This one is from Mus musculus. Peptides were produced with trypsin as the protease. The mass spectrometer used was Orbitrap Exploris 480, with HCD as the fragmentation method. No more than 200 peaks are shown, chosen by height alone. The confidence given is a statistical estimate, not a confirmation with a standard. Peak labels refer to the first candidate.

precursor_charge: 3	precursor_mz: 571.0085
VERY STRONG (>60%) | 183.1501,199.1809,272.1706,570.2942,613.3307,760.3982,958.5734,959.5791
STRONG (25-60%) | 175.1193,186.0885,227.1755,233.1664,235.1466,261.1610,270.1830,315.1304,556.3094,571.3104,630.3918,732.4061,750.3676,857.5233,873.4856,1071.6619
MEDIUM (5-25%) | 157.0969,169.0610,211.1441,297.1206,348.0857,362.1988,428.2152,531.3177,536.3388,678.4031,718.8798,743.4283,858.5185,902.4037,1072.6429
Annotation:
175.1193 y1 +R
531.3177 y4 +DLK
630.3918 y5 +V
857.5233 y8 +GGI
958.5734 y9 +T
1071.6619 y10 +I
536.3388 y10++
678.4031 y13++ +GQV
227.1755 b2 +IL
199.1809 a2
270.1830 internal GIV
297.1206 internal EGQ-H2O
315.1304 internal EGQ
428.2152 internal LEGQ
959.5791 y9 iso1
Putative peptide: ILEGQVITGGIVDLKR
Estimated probability: 0.99
Modified residues: none; Formula: C76H135N21O23; Theoretical neutral mass: 1710.0040 Da; Error: -0.2 ppm; Matched intensity: 40%; Bond coverage: 8 of 15; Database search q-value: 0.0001; From protein: Microtubule-actin cross-linking factor 1, isoforms 1/2/3/4 (Macf1, Q9QXZ0); Protein positions: 2391-2406; Protein's organism: Mus musculus; Residues whose order the peaks leave open: G4-V6, G9-I11, D13-K15